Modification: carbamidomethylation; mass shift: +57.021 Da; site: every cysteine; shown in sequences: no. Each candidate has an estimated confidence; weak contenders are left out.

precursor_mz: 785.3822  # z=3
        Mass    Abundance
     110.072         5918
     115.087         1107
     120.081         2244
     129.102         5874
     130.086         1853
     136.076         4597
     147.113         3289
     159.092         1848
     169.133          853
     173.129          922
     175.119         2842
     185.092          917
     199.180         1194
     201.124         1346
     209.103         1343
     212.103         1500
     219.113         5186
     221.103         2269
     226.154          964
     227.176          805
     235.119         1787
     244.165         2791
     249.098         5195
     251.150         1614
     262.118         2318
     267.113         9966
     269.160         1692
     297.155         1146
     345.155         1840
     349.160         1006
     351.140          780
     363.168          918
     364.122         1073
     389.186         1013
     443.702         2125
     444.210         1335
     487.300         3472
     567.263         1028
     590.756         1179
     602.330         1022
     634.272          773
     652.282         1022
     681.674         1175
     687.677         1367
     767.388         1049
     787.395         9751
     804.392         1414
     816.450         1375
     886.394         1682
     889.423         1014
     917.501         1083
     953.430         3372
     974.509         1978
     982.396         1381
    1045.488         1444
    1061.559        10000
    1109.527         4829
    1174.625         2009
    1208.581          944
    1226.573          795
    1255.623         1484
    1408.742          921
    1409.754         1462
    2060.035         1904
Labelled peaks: 175.119 = y1 +R | 487.300 = y4 +AQL | 602.330 = y5 +D | 816.450 = y7 +TI | 917.501 = y8 +T | 974.509 = y9 +G | 1061.559 = y10 +S | 1174.625 = y11 +I | 1408.742 = y13 +PH | 2060.035 = y19 | 590.756 = b10^2 | 267.113 = a2 | 349.160 = int PNH | 110.072 = imm H | 136.076 = imm Y | 1409.754 = y13 M+1
Putative IDs:
  YMPNHAMTPHISGTTIDAQLR, 0.99
Theoretical neutral mass: 2353.1307 Da
Explained intensity: 35%
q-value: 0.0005
Protein match: Formate dehydrogenase, mitochondrial (LOC100830190, I1GYL4)
Position in protein: 322-342
Organism: Brachypodium distachyon
Order not shown by the fragments: Y1-M2, P3-T8, P9-H10, T15-I16, A18-L20

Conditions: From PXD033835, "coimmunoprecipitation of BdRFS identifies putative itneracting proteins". The sample material stems from Brachypodium distachyon. Sample conditions: material: leaf; health: healthy; extract: co-immunoprecipitation eluate, in-gel trypsin digest. Proteins were subjected to digestion with trypsin. Source instrument: Q Exactive HF. The software merged each recognised isotope cluster into one peak at charge 1.